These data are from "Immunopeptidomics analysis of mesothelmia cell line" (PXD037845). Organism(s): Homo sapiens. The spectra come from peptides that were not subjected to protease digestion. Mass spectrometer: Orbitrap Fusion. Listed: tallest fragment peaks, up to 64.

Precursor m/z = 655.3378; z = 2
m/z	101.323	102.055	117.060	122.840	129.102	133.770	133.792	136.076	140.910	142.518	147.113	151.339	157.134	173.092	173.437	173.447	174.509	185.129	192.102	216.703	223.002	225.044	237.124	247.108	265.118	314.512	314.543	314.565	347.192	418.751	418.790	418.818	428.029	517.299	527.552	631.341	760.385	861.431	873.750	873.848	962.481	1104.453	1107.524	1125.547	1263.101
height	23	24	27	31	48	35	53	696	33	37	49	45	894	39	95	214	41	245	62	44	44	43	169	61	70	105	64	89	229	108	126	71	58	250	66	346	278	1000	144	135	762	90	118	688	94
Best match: AIYTTENGIAEK
Certainty: 99%
PTMs: none
Chemical formula: C57H92N14O21
Error: +3.7 ppm
Explained intensity: 75%
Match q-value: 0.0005
Organism: Homo sapiens
Measured neutral mass: 1308.661 Da
Fragment annotation: 147.113 y1 +K; 347.192 y3 +AE; 517.299 y5 +GI; 631.341 y6 +N; 760.385 y7 +E; 861.431 y8 +T; 962.481 y9 +T; 1125.547 y10 +Y; 185.129 b2 +AI; 129.102 y1-H2O; 1107.524 y10-H2O; 157.134 a2; 237.124 int(YT-CO); 247.108 int(YT-H2O); 265.118 int(YT); 102.055 imm E; 136.076 imm Y